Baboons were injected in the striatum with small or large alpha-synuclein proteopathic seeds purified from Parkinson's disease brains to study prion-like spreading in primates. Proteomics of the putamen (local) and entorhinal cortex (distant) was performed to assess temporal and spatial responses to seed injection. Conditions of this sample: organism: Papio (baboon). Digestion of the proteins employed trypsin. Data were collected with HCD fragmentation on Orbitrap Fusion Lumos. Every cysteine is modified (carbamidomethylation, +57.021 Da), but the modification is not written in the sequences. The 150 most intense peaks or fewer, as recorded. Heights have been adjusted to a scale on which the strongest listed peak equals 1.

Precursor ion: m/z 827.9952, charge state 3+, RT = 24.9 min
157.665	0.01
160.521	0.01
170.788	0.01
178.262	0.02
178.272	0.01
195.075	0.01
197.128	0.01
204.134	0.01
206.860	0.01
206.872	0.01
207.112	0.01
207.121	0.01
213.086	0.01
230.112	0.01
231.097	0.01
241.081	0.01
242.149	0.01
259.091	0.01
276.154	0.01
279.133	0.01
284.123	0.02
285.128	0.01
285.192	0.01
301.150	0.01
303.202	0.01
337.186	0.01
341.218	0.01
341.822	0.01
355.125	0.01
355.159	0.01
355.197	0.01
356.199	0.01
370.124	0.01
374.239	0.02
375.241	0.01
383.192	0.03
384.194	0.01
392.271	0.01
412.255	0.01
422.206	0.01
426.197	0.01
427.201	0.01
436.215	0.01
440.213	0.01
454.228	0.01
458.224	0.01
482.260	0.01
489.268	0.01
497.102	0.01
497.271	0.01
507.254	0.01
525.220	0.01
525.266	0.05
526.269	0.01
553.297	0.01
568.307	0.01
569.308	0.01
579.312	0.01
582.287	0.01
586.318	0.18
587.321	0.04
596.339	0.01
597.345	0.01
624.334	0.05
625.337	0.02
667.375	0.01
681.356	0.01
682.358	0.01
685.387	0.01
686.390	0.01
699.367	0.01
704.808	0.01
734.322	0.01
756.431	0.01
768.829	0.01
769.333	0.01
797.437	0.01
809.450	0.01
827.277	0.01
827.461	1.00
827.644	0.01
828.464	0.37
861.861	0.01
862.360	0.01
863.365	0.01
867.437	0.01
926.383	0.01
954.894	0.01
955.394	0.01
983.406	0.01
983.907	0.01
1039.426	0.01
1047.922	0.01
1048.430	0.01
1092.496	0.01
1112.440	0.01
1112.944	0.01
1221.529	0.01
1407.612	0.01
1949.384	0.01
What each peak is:
a2+	231.097
b2-H2O+	241.081
b2+	259.091
y2+	276.154
b3-H2O+	370.124
y6+	734.322
y13++	768.829
y13++ M+1	769.333
y15++	861.861
y15++ M+1	862.360
y16++	926.383
y17++	954.894
y17++ M+1	955.394
y18++	983.406
y18++ M+1	983.907
y19-NH3++	1039.426
y19++	1047.922
y19++ M+1	1048.430
y9+	1092.496
y20++	1112.440
y20++ M+1	1112.944
y10+	1221.529
y12+	1407.612
ID: EEEEGGEGEEGEETKEAEEEEK, very likely, 90%
Elemental formula: C97H148N24O52 | Theoretical neutral mass: 2480.9674 Da | Error: -1.5 ppm | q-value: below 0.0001 | Precursor neutral mass: 2480.964 Da